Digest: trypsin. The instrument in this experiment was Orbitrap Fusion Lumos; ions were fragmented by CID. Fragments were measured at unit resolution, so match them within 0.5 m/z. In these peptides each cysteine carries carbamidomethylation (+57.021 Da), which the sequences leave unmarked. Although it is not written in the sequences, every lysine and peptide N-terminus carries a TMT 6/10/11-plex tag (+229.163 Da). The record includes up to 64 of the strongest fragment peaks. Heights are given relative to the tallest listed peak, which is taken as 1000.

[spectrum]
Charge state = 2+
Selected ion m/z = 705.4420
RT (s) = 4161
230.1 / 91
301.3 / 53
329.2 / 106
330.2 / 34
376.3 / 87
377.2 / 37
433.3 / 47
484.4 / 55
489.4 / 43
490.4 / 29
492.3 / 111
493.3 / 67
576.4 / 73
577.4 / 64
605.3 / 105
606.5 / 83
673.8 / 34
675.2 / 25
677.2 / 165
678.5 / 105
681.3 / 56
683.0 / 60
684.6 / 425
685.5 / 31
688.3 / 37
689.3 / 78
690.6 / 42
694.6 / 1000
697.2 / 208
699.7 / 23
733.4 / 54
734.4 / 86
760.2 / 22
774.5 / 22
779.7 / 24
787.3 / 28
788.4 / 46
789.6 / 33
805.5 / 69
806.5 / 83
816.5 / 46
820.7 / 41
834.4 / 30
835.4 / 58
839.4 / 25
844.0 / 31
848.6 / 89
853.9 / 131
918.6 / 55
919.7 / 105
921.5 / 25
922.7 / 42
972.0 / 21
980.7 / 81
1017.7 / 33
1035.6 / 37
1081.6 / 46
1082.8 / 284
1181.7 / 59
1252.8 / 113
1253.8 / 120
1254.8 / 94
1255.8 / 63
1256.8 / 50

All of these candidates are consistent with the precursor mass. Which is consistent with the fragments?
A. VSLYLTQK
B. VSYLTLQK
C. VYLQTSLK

VYLQTSLK, candidate C. For the b and y ions, the match counts are 5 for A, 3 for B and 13 for C.

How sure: 0.99
Assignments:
precursor-NH3++ 697.2
y(4) 677.2
b(2) 492.3
b(1) 329.2
b(3) 605.3
y(1) 376.3
a(5) 806.5
y(3) 576.4
y(5) 805.5
y(6) 918.6
b(4) 733.4
a(1) 301.3
y(7) 1081.6
b(5)-H2O 816.5
y(5)-NH3 788.4
y(2) 489.4
b(5) 834.4
b(6) 921.5